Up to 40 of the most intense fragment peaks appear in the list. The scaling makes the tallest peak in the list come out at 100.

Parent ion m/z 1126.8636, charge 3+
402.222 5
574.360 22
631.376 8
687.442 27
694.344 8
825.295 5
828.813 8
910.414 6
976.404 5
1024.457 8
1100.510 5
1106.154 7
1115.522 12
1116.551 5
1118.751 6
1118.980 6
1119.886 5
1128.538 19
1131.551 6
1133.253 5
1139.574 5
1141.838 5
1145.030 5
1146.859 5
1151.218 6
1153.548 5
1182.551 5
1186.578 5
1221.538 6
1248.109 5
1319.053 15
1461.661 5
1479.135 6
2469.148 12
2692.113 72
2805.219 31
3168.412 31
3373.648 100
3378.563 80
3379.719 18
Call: VITLFIGGNDIC[+57.0215]DHC[+57.0215]YNSLLYSEENYIR (0.60)
Peak identities:
- b5, 574.360
- b6, 687.442
- y5, 694.344
- y7, 910.414
- b20-NH3++, 1145.030
- b20++, 1153.548
- y9, 1186.578
- b21, 2469.148
- y22, 2692.113
- y23, 2805.219
- prec, 3378.563

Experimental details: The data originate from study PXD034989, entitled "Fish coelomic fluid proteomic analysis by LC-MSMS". The digesting enzyme was trypsin. MS/MS acquired on timsTOF Pro.